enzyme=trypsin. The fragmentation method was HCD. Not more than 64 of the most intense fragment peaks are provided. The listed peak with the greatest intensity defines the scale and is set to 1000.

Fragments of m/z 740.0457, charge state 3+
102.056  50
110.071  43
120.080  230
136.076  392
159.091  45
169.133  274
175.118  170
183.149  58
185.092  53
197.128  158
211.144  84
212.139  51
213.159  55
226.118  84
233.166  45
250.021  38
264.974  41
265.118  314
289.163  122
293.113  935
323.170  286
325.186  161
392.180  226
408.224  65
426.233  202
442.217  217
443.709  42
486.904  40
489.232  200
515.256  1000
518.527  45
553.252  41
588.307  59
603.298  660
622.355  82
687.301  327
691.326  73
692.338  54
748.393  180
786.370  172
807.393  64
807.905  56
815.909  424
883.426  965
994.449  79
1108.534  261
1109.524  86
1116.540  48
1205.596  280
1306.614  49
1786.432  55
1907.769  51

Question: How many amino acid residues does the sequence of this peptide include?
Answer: Length: 20 residues.

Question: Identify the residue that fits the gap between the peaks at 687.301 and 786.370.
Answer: The match is valine (V): gap 99.069, residue mass 99.068.

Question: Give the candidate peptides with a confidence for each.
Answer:
* YEVPVPLNTPPQPVGDPENR 99%

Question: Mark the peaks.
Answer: 102.06 -> imm E, 136.08 -> imm Y, 169.13 -> int(VP-CO), 175.12 -> y1, 183.15 -> int(PL-CO), 197.13 -> int(VP), 211.14 -> int(PL), 226.12 -> int(PQ), 265.12 -> a2, 289.16 -> y2, 293.11 -> b2, 323.17 -> int(PPQ), 325.19 -> int(PLN), 392.18 -> b3, 426.23 -> int(PLNT), 442.22 -> y8(2+), 489.23 -> b4, 515.26 -> y4, 588.31 -> b5, 603.30 -> y11(2+), 622.36 -> int(PVPLNT), 687.30 -> y6, 786.37 -> y7, 807.39 -> y15-NH3(2+), 815.91 -> y15(2+), 883.43 -> y8, 994.45 -> y9-NH3, 1108.53 -> y10, 1205.60 -> y11

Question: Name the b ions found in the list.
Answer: b2, b3, b4 and b5.